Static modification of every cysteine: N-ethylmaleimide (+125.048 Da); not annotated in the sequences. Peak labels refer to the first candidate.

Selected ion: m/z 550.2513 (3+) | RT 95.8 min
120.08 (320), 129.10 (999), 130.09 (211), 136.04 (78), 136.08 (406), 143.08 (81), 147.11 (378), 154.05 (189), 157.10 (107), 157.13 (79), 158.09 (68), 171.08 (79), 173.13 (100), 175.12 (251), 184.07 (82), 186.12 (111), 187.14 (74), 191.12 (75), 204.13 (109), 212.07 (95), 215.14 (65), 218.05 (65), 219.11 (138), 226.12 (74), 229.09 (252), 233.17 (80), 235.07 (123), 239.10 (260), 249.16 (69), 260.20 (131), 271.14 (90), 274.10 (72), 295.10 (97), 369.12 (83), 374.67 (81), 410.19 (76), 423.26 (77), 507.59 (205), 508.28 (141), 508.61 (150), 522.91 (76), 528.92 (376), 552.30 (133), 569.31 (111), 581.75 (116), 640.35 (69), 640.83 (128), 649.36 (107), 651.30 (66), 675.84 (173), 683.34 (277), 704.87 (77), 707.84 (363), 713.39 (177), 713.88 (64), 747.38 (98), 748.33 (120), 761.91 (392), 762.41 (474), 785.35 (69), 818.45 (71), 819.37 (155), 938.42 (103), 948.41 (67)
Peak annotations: 129.10 -> y1-H2O | 130.09 -> y1-NH3 | 136.08 -> immonium Y | 147.11 -> y1 | 171.08 -> b2-CH4SO | 235.07 -> b2 | 260.20 -> y2 | 374.67 -> b6 2+ | 410.19 -> b7 2+ | 423.26 -> y3 | 528.92 -> p-CH4SO 3+ | 552.30 -> y4 | 651.30 -> y10 2+ | 675.84 -> y11-CH4SO 2+ | 683.34 -> y5 | 707.84 -> y11 2+ | 748.33 -> b6 | 819.37 -> b7
Interpretation: SM[Oxidation]LREDAM[Oxidation]MEYLK, 95%
Calculated monoisotopic mass: 1647.7307 Da; Error: +0.9 ppm; Matched intensity: 42%; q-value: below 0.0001

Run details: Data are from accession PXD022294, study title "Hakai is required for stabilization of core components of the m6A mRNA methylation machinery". Organism of origin: Drosophila melanogaster. Sample details: strain: S2R+; material: cells; genotype: control knockdown (lacZ dsRNA). Peptides were produced with trypsin as the protease. The peptide ions were fragmented by HCD; the mass spectrometer was Q Exactive Plus.